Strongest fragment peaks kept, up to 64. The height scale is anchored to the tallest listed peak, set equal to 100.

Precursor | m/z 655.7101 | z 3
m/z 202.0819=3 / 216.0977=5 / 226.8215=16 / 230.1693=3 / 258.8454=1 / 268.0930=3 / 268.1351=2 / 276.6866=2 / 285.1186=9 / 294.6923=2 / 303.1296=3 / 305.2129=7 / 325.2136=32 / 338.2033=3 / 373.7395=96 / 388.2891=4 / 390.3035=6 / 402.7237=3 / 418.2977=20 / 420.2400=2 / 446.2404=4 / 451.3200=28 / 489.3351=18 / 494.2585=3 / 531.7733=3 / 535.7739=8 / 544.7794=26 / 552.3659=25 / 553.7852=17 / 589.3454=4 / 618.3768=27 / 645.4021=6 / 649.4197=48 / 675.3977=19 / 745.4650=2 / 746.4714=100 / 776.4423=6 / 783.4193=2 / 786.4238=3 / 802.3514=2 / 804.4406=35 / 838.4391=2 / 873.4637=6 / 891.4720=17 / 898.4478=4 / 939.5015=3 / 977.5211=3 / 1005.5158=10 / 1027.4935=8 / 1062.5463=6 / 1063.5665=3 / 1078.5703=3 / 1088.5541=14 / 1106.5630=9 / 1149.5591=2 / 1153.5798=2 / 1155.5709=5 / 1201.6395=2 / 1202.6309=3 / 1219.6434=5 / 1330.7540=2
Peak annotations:
746.4714 → y4
373.7395 → y4++
649.4197 → y3
804.4406 → b5
325.2136 → y3++
451.3200 → y1
618.3768 → b3
552.3659 → y2
418.2977 → b1
675.3977 → b4
489.3351 → b2
891.4720 → b6
1088.5541 → b8-H2O
1005.5158 → b7
285.1186 → SNT-H2O internal
1106.5630 → b8
305.2129 → whole tag
776.4423 → a5
873.4637 → b6-H2O
390.3035 → a1
1219.6434 → b9
216.0977 → NT internal
977.5211 → a7
303.1296 → SNT internal
786.4238 → b5-H2O
1078.5703 → a8
1202.6309 → b9-NH3
202.0819 → SN internal
1201.6395 → b9-H2O
276.6866 → y2++
Proposed sequence: (tmtpro)-IAEGESNTLPPTK(tmtpro)
Confidence: 99%
Modified residues: a TMTpro tag on the N-terminus and a TMTpro tag on K13; Elemental formula: C74[13C]14H147N17[15N]4O28; Monoisotopic mass: 1964.1076 Da; Mass error: +0.5 ppm; Share of listed intensity explained: 79%

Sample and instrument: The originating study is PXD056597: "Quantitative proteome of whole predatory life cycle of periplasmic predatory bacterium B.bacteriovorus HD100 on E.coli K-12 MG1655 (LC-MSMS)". In terms of species, the sample is from Bdellovibrio bacteriovorus HD100. Sample details: strain: HD100 and K-12 MG1655; material: cell pellet; genotype: wild type; medium: Ca/HEPES buffer. Digestion was done with trypsin. Measurements were performed with Orbitrap Fusion Lumos as the instrument.